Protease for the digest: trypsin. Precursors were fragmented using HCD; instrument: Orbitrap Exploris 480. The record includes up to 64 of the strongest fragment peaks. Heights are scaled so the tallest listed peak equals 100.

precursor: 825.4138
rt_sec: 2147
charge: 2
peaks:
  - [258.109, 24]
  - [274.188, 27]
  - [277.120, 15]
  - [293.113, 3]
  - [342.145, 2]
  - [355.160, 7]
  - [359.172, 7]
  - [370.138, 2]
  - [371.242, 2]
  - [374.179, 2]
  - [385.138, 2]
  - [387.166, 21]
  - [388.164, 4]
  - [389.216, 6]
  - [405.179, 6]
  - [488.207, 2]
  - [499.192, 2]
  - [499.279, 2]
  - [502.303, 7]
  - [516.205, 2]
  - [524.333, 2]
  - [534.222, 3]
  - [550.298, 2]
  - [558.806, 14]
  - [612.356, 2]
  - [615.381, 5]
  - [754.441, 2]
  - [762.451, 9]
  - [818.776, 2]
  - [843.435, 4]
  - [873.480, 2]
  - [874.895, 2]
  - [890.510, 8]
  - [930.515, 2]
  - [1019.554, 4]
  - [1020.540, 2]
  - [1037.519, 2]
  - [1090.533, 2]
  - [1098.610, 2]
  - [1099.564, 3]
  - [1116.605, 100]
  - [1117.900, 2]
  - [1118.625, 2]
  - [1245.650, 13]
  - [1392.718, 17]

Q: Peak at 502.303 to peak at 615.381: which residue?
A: The gap equals 113.078 and corresponds to leucine or isoleucine (L/I), which has a residue mass of 113.084.

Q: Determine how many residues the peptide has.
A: It has 13 residues.

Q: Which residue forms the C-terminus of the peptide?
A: The residue is arginine (R).

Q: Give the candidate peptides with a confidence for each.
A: EQFEPEQFLLDVR
Reliability: confident, 99%

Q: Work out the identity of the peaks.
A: 258.109 b2, 274.188 y2, 277.120 internal FE, 355.160 internal PEQ, 387.166 b3-H2O, 389.216 y3, 405.179 b3, 502.303 y4, 516.205 b4-H2O, 534.222 b4, 550.298 y9-NH3++, 558.806 y9++, 615.381 y5, 762.451 y6, 873.480 y7-NH3, 890.510 y7, 1019.554 y8, 1116.605 y9, 1245.650 y10, 1392.718 y11